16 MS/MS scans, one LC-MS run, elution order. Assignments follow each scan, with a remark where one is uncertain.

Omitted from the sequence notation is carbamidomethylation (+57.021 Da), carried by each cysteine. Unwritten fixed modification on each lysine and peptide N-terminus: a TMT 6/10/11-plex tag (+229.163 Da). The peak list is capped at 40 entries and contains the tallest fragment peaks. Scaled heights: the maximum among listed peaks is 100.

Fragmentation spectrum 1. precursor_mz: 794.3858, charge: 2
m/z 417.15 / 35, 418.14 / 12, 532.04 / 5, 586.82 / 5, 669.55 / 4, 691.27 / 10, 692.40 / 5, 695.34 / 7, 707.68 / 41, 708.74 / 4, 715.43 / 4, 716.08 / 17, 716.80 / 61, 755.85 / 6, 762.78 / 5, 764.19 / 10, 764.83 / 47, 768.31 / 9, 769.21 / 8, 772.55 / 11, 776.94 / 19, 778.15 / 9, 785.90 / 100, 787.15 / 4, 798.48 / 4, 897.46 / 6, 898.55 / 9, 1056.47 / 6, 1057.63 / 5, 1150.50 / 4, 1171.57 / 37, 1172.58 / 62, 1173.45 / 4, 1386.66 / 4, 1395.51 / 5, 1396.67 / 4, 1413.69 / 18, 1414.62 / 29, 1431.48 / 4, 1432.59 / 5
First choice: FYEEVHDLER + a sodium ion in place of a proton (+21.982 Da) (site open)
Assignment confidence: good
Peaks accounted for:
m/z 417.15 / 35 = y3, 418.14 / 12 = y3 M+1, 532.04 / 5 = y4, 586.82 / 5 = ?, 669.55 / 4 = ?, 691.27 / 10 = b3, 692.40 / 5 = b3 M+1, 695.34 / 7 = ?, 707.68 / 41 = b9²⁺, 708.74 / 4 = ?, 715.43 / 4 = ?, 716.08 / 17 = ?, 716.80 / 61 = ?, 755.85 / 6 = ?, 762.78 / 5 = ?, 764.19 / 10 = ?, 764.83 / 47 = ?, 768.31 / 9 = y6, 769.21 / 8 = ?, 772.55 / 11 = ?, 776.94 / 19 = ?, 778.15 / 9 = ?, 785.90 / 100 = ?, 787.15 / 4 = ?, 798.48 / 4 = ?, 897.46 / 6 = y7, 898.55 / 9 = ?, 1056.47 / 6 = b6, 1057.63 / 5 = b6 M+1, 1150.50 / 4 = ?, 1171.57 / 37 = b7, 1172.58 / 62 = ?, 1173.45 / 4 = ?, 1386.66 / 4 = ?, 1395.51 / 5 = b9-H2O, 1396.67 / 4 = b9-H2O M+1, 1413.69 / 18 = b9, 1414.62 / 29 = ?, 1431.48 / 4 = ?, 1432.59 / 5 = ?

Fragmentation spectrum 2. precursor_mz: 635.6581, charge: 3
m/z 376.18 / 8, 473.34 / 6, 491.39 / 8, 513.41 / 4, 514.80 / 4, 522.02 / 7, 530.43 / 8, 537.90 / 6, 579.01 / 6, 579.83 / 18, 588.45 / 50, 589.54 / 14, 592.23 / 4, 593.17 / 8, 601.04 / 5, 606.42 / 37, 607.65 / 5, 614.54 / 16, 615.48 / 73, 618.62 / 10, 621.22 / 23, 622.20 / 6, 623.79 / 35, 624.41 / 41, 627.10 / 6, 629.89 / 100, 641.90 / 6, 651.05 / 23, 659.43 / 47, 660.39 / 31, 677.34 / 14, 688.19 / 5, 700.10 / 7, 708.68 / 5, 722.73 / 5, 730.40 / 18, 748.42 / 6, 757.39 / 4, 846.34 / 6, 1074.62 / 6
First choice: unassigned

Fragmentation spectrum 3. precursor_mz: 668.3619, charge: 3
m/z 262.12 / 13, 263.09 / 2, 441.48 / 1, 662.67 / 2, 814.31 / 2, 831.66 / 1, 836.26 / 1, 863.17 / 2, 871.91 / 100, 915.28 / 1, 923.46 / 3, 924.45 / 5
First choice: LMHQAALLGQALQDSR plus a sodium ion in place of a proton (+21.982 Da), site not determined
Assignment confidence: tentative
Peaks accounted for:
m/z 262.12 / 13 = y2, 263.09 / 2 = ?, 441.48 / 1 = ?, 662.67 / 2 = ?, 814.31 / 2 = ?, 831.66 / 1 = ?, 836.26 / 1 = ?, 863.17 / 2 = ?, 871.91 / 100 = b14²⁺, 915.28 / 1 = ?, 923.46 / 3 = ?, 924.45 / 5 = ?

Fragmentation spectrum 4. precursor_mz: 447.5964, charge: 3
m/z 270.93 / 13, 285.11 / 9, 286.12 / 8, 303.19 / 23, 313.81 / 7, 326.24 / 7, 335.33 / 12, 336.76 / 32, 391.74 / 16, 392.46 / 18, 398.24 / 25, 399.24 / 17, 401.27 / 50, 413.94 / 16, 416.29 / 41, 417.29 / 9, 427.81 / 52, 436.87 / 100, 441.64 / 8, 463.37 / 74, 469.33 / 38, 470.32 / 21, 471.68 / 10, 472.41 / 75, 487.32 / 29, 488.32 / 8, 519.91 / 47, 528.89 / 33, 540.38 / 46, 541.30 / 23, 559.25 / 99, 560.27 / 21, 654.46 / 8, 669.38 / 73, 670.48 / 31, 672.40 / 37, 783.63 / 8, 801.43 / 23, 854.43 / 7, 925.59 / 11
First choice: none found

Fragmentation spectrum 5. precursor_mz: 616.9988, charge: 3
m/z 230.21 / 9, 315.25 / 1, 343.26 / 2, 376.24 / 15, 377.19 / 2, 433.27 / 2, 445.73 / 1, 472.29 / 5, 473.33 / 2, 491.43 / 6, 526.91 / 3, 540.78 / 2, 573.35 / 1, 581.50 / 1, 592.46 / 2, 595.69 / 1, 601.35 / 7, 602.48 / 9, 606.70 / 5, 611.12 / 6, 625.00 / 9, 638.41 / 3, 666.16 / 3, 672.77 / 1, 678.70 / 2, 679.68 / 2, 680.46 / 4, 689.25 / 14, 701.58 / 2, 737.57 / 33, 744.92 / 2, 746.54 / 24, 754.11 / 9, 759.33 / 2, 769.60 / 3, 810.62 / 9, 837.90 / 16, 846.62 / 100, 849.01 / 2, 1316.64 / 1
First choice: none found

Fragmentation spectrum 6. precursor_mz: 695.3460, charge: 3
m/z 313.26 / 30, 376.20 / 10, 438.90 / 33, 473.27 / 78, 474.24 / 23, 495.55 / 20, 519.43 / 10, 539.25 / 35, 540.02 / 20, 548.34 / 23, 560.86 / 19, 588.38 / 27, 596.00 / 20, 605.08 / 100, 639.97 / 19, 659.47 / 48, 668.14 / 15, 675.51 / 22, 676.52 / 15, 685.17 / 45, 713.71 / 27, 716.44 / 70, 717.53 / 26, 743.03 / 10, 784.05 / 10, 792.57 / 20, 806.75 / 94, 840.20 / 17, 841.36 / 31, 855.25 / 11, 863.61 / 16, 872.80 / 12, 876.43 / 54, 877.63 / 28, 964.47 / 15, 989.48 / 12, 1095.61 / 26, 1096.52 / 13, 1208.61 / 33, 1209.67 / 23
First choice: GMGLSMGTMICGWD(-h2o)K
Assignment confidence: good
Modifications: dehydration on D14; Intensity explained: 81%; Order not shown by the fragments: G1-L4
Peaks accounted for:
m/z 313.26 / 30 = ?, 376.20 / 10 = y1, 438.90 / 33 = y5²⁺, 473.27 / 78 = y2, 474.24 / 23 = y2 M+1, 495.55 / 20 = y6²⁺, 519.43 / 10 = ?, 539.25 / 35 = b9-H2O²⁺, 540.02 / 20 = ?, 548.34 / 23 = b9²⁺, 560.86 / 19 = y7²⁺, 588.38 / 27 = b4, 596.00 / 20 = b10-H2O²⁺, 605.08 / 100 = b10²⁺, 639.97 / 19 = y9²⁺, 659.47 / 48 = y3, 668.14 / 15 = ?, 675.51 / 22 = b5, 676.52 / 15 = ?, 685.17 / 45 = b11²⁺, 713.71 / 27 = b12²⁺, 716.44 / 70 = y4, 717.53 / 26 = y4 M+1, 743.03 / 10 = ?, 784.05 / 10 = ?, 792.57 / 20 = ?, 806.75 / 94 = b13²⁺, 840.20 / 17 = ?, 841.36 / 31 = ?, 855.25 / 11 = b14²⁺, 863.61 / 16 = b7, 872.80 / 12 = ?, 876.43 / 54 = y5, 877.63 / 28 = ?, 964.47 / 15 = b8, 989.48 / 12 = y6, 1095.61 / 26 = b9, 1096.52 / 13 = b9 M+1, 1208.61 / 33 = b10, 1209.67 / 23 = b10 M+1

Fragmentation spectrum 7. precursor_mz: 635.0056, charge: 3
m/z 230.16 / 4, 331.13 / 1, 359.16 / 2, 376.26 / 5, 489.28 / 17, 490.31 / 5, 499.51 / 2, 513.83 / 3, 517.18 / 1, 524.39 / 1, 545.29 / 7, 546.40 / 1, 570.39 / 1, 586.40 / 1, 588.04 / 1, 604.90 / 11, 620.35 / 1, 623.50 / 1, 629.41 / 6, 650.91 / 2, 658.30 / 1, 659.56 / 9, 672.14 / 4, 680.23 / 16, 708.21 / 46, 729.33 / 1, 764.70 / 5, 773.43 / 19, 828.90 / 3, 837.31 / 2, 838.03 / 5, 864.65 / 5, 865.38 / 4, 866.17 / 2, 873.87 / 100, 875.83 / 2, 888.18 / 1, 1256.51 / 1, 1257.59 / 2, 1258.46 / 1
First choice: EGEIAQFLCDIK with a sodium ion in place of a proton (+21.982 Da) (unlocalised)
Assignment confidence: good
Peaks accounted for:
m/z 230.16 / 4 = ?, 331.13 / 1 = ?, 359.16 / 2 = b1, 376.26 / 5 = y1, 489.28 / 17 = y2, 490.31 / 5 = y2 M+1, 499.51 / 2 = ?, 513.83 / 3 = ?, 517.18 / 1 = ?, 524.39 / 1 = ?, 545.29 / 7 = b3, 546.40 / 1 = b3 M+1, 570.39 / 1 = ?, 586.40 / 1 = ?, 588.04 / 1 = ?, 604.90 / 11 = ?, 620.35 / 1 = ?, 623.50 / 1 = ?, 629.41 / 6 = ?, 650.91 / 2 = ?, 658.30 / 1 = ?, 659.56 / 9 = ?, 672.14 / 4 = ?, 680.23 / 16 = y9²⁺, 708.21 / 46 = b10²⁺, 729.33 / 1 = ?, 764.70 / 5 = ?, 773.43 / 19 = ?, 828.90 / 3 = ?, 837.31 / 2 = ?, 838.03 / 5 = ?, 864.65 / 5 = ?, 865.38 / 4 = ?, 866.17 / 2 = ?, 873.87 / 100 = ?, 875.83 / 2 = ?, 888.18 / 1 = ?, 1256.51 / 1 = ?, 1257.59 / 2 = ?, 1258.46 / 1 = ?

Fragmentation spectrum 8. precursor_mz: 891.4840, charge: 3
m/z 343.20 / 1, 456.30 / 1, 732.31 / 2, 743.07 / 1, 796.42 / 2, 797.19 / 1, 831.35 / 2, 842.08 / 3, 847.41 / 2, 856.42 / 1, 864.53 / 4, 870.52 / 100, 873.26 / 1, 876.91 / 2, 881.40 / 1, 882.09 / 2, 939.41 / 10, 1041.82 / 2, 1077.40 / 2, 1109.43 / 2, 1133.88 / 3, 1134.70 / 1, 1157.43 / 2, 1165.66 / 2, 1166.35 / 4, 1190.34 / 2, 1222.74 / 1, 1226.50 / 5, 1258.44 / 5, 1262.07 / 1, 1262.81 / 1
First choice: ILATGANVILTTGGIDDM(ox)CLK + a sodium ion in place of a proton (+21.982 Da) (site open)
Assignment confidence: tentative
Peaks accounted for:
m/z 343.20 / 1 = ?, 456.30 / 1 = ?, 732.31 / 2 = ?, 743.07 / 1 = ?, 796.42 / 2 = ?, 797.19 / 1 = ?, 831.35 / 2 = ?, 842.08 / 3 = ?, 847.41 / 2 = ?, 856.42 / 1 = ?, 864.53 / 4 = ?, 870.52 / 100 = b7, 873.26 / 1 = ?, 876.91 / 2 = ?, 881.40 / 1 = ?, 882.09 / 2 = ?, 939.41 / 10 = b17²⁺, 1041.82 / 2 = ?, 1077.40 / 2 = ?, 1109.43 / 2 = y19²⁺, 1133.88 / 3 = ?, 1134.70 / 1 = ?, 1157.43 / 2 = ?, 1165.66 / 2 = y20²⁺, 1166.35 / 4 = ?, 1190.34 / 2 = ?, 1222.74 / 1 = ?, 1226.50 / 5 = ?, 1258.44 / 5 = y9-NH3, 1262.07 / 1 = ?, 1262.81 / 1 = ?

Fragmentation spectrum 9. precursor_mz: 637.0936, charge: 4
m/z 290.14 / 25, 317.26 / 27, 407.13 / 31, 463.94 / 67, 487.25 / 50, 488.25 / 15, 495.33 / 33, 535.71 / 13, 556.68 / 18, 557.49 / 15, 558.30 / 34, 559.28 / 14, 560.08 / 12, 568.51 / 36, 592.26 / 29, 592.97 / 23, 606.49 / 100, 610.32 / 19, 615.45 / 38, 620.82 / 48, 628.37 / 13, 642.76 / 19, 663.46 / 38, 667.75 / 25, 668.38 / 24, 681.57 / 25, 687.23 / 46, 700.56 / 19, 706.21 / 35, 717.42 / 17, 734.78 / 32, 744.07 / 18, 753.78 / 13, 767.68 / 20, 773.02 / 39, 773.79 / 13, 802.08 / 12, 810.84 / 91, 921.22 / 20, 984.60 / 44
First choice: SAIAQLLGEVAQGNENYAGIAAR
Assignment confidence: good
Modifications: only the fixed ones; Intensity explained: 33%; Order not shown by the fragments: S1-Q5, G8-E9, A11-Q12, N14-Y17, G19-R23
Peaks accounted for:
m/z 290.14 / 25 = ?, 317.26 / 27 = y3 or b1, 407.13 / 31 = ?, 463.94 / 67 = ?, 487.25 / 50 = y5, 488.25 / 15 = y5 M+1, 495.33 / 33 = ?, 535.71 / 13 = ?, 556.68 / 18 = ?, 557.49 / 15 = ?, 558.30 / 34 = y6, 559.28 / 14 = y6 M+1, 560.08 / 12 = ?, 568.51 / 36 = y11²⁺, 592.26 / 29 = ?, 592.97 / 23 = ?, 606.49 / 100 = ?, 610.32 / 19 = ?, 615.45 / 38 = ?, 620.82 / 48 = ?, 628.37 / 13 = ?, 642.76 / 19 = ?, 663.46 / 38 = ?, 667.75 / 25 = y13²⁺, 668.38 / 24 = ?, 681.57 / 25 = ?, 687.23 / 46 = ?, 700.56 / 19 = b5, 706.21 / 35 = b12²⁺, 717.42 / 17 = y14²⁺, 734.78 / 32 = b13²⁺, 744.07 / 18 = ?, 753.78 / 13 = ?, 767.68 / 20 = ?, 773.02 / 39 = ?, 773.79 / 13 = ?, 802.08 / 12 = ?, 810.84 / 91 = y16²⁺, 921.22 / 20 = ?, 984.60 / 44 = ?

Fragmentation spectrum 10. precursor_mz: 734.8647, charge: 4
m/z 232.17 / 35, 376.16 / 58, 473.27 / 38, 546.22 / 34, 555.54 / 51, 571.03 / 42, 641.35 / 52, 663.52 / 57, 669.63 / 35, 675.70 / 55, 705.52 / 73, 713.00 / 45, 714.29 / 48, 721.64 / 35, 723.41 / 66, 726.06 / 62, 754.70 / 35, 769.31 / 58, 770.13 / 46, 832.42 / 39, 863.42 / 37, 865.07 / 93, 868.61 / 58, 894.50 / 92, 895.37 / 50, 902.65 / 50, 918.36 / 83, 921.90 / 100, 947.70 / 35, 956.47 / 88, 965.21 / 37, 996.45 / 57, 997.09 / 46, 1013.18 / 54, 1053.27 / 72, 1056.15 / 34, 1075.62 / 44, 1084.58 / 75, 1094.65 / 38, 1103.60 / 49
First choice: YFTQGN(deam)CVNLTEALSLYEEQLGR picked at isotope +1
Assignment confidence: speculative
Other contenders: YFTQGNCVN(deam)LTEALSLYEEQLGR picked at isotope +1 - speculative
Peaks accounted for (best match):
m/z 232.17 / 35 = y2, 376.16 / 58 = ?, 473.27 / 38 = y4, 546.22 / 34 = ?, 555.54 / 51 = ?, 571.03 / 42 = ?, 641.35 / 52 = b3, 663.52 / 57 = ?, 669.63 / 35 = ?, 675.70 / 55 = ?, 705.52 / 73 = ?, 713.00 / 45 = ?, 714.29 / 48 = ?, 721.64 / 35 = ?, 723.41 / 66 = ?, 726.06 / 62 = ?, 754.70 / 35 = y13²⁺, 769.31 / 58 = b4, 770.13 / 46 = ?, 832.42 / 39 = ?, 863.42 / 37 = ?, 865.07 / 93 = b13²⁺, 868.61 / 58 = y15²⁺, 894.50 / 92 = y7, 895.37 / 50 = y7 M+1, 902.65 / 50 = ?, 918.36 / 83 = y16²⁺, 921.90 / 100 = b14²⁺, 947.70 / 35 = ?, 956.47 / 88 = ?, 965.21 / 37 = b15²⁺, 996.45 / 57 = ?, 997.09 / 46 = ?, 1013.18 / 54 = ?, 1053.27 / 72 = ?, 1056.15 / 34 = ?, 1075.62 / 44 = ?, 1084.58 / 75 = ?, 1094.65 / 38 = y9, 1103.60 / 49 = ?

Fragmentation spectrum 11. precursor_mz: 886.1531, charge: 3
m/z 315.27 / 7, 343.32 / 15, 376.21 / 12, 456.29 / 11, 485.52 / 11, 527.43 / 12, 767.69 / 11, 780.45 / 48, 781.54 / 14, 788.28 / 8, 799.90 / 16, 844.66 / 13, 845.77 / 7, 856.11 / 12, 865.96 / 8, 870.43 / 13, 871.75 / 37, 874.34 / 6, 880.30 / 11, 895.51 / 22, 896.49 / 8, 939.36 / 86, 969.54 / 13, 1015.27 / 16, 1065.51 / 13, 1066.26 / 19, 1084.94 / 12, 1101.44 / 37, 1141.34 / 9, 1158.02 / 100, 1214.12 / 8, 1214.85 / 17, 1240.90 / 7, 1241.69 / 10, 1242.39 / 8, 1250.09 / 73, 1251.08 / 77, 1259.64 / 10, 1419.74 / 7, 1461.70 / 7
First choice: ILATGANVILTTGGIDDMCLK plus a sodium ion in place of a proton (+21.982 Da), site not determined
Assignment confidence: good
Peaks accounted for:
m/z 315.27 / 7 = a1, 343.32 / 15 = b1, 376.21 / 12 = y1, 456.29 / 11 = b2, 485.52 / 11 = b8²⁺, 527.43 / 12 = b3, 767.69 / 11 = ?, 780.45 / 48 = y4, 781.54 / 14 = y4 M+1, 788.28 / 8 = y12²⁺, 799.90 / 16 = ?, 844.66 / 13 = y13²⁺, 845.77 / 7 = ?, 856.11 / 12 = ?, 865.96 / 8 = ?, 870.43 / 13 = b7 or b16²⁺, 871.75 / 37 = ?, 874.34 / 6 = ?, 880.30 / 11 = prec-H2O³⁺, 895.51 / 22 = ?, 896.49 / 8 = ?, 939.36 / 86 = b17²⁺, 969.54 / 13 = b8, 1015.27 / 16 = y17²⁺, 1065.51 / 13 = y18²⁺, 1066.26 / 19 = ?, 1084.94 / 12 = b19²⁺, 1101.44 / 37 = y19²⁺, 1141.34 / 9 = b20²⁺, 1158.02 / 100 = y20²⁺, 1214.12 / 8 = ?, 1214.85 / 17 = ?, 1240.90 / 7 = ?, 1241.69 / 10 = y9-H2O, 1242.39 / 8 = y9-NH3, 1250.09 / 73 = ?, 1251.08 / 77 = ?, 1259.64 / 10 = y9, 1419.74 / 7 = ?, 1461.70 / 7 = y11

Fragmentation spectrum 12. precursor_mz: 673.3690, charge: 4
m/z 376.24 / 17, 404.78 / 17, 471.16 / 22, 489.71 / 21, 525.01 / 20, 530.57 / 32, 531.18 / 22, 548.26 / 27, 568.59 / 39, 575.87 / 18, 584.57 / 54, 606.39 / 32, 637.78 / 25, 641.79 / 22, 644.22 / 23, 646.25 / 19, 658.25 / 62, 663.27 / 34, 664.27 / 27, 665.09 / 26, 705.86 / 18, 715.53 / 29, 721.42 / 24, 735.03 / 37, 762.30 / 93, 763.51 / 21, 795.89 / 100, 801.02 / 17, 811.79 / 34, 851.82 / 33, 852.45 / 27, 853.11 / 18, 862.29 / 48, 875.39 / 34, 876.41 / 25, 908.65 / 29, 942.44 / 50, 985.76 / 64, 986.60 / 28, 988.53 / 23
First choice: no reliable match

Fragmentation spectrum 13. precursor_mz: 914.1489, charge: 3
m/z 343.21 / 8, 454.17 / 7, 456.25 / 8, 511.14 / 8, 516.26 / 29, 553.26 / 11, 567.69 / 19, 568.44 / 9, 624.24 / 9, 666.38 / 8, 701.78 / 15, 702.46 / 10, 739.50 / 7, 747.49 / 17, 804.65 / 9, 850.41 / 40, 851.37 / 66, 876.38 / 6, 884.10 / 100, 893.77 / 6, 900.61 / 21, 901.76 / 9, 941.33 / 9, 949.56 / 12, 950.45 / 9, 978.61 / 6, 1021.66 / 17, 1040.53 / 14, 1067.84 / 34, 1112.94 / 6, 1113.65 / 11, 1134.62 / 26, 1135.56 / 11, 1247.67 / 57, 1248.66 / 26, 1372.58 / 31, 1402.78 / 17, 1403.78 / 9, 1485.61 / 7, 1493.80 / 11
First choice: FSLDEEAILPDQIVCS(-h2o)PVPMLR
Assignment confidence: tentative
Peaks accounted for:
m/z 343.21 / 8 = ?, 454.17 / 7 = ?, 456.25 / 8 = ?, 511.14 / 8 = ?, 516.26 / 29 = y4, 553.26 / 11 = ?, 567.69 / 19 = ?, 568.44 / 9 = ?, 624.24 / 9 = ?, 666.38 / 8 = ?, 701.78 / 15 = ?, 702.46 / 10 = ?, 739.50 / 7 = ?, 747.49 / 17 = y13²⁺, 804.65 / 9 = ?, 850.41 / 40 = ?, 851.37 / 66 = b13²⁺, 876.38 / 6 = ?, 884.10 / 100 = ?, 893.77 / 6 = ?, 900.61 / 21 = b14²⁺, 901.76 / 9 = ?, 941.33 / 9 = y8, 949.56 / 12 = ?, 950.45 / 9 = ?, 978.61 / 6 = ?, 1021.66 / 17 = ?, 1040.53 / 14 = y9, 1067.84 / 34 = ?, 1112.94 / 6 = b18²⁺, 1113.65 / 11 = ?, 1134.62 / 26 = b8, 1135.56 / 11 = ?, 1247.67 / 57 = b9, 1248.66 / 26 = b9 M+1, 1372.58 / 31 = ?, 1402.78 / 17 = ?, 1403.78 / 9 = ?, 1485.61 / 7 = ?, 1493.80 / 11 = y13

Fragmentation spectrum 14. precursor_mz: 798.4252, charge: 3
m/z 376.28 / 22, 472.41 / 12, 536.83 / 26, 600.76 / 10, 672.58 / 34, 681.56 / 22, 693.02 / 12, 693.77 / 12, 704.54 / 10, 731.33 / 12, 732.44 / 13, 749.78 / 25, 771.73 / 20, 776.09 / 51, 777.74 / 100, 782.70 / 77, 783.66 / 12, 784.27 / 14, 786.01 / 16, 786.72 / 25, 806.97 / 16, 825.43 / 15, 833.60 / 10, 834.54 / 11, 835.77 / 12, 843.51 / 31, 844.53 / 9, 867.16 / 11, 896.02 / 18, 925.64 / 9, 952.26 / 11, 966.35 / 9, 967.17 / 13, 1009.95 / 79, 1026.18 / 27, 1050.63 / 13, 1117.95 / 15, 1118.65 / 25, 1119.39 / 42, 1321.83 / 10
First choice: unknown

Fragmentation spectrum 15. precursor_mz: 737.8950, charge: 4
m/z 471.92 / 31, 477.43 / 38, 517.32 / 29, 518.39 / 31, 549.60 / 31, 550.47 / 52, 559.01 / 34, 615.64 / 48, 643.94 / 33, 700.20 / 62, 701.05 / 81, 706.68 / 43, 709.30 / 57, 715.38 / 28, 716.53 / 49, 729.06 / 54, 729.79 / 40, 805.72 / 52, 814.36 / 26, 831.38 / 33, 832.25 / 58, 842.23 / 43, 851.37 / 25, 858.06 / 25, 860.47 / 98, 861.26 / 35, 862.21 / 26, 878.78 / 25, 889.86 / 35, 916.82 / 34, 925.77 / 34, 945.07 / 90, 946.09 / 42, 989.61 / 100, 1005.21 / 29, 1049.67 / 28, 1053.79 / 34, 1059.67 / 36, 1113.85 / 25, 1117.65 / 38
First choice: GTITIQDTGIGMTQEELVSNLGTIAR picked at isotope +1
Assignment confidence: tentative
Other contenders: GTITIQDTGIGMTQEELVSN(deam)LGTIAR - speculative
Peaks accounted for (best match):
m/z 471.92 / 31 = ?, 477.43 / 38 = ?, 517.32 / 29 = y5, 518.39 / 31 = ?, 549.60 / 31 = ?, 550.47 / 52 = ?, 559.01 / 34 = ?, 615.64 / 48 = ?, 643.94 / 33 = ?, 700.20 / 62 = ?, 701.05 / 81 = ?, 706.68 / 43 = ?, 709.30 / 57 = ?, 715.38 / 28 = b5 or y13²⁺, 716.53 / 49 = ?, 729.06 / 54 = ?, 729.79 / 40 = ?, 805.72 / 52 = ?, 814.36 / 26 = y8-NH3, 831.38 / 33 = y8, 832.25 / 58 = ?, 842.23 / 43 = ?, 851.37 / 25 = y16-H2O²⁺ or y16-NH3²⁺, 858.06 / 25 = ?, 860.47 / 98 = ?, 861.26 / 35 = ?, 862.21 / 26 = ?, 878.78 / 25 = ?, 889.86 / 35 = ?, 916.82 / 34 = y17²⁺, 925.77 / 34 = ?, 945.07 / 90 = y18²⁺, 946.09 / 42 = ?, 989.61 / 100 = ?, 1005.21 / 29 = ?, 1049.67 / 28 = ?, 1053.79 / 34 = ?, 1059.67 / 36 = b8, 1113.85 / 25 = ?, 1117.65 / 38 = ?

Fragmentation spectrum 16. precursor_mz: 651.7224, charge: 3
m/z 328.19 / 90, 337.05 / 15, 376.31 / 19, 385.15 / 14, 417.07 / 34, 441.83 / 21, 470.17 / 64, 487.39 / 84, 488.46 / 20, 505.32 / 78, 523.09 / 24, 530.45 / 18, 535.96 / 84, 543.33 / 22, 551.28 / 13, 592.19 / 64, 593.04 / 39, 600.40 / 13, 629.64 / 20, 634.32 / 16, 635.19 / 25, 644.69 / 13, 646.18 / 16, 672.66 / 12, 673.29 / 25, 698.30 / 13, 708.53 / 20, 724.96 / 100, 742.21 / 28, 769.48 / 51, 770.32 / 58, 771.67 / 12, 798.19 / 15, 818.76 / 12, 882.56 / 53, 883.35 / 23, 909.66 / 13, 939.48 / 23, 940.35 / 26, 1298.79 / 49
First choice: unknown

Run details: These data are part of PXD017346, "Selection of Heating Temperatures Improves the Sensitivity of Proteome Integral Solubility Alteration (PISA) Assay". The sample analysed here came from Homo sapiens. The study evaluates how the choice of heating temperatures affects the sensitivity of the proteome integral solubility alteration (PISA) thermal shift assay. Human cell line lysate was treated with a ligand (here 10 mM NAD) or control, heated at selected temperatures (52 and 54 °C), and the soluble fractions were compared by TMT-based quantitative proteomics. Lysates reduced (TCEP), alkylated (iodoacetamide), SP3 on-bead Lys-C/trypsin digestion, TMT labelling, pooling, high-pH reversed-phase fractionation into 24 fractions; LC-MS/MS with FAIMS on Orbitrap Fusion. Recorded for this sample: material: cell line lysate. Proteins were proteolysed with trypsin. Mass spectrometer Orbitrap Fusion, fragmentation CID. Fragment masses are of low resolution, good to about 0.5 m/z.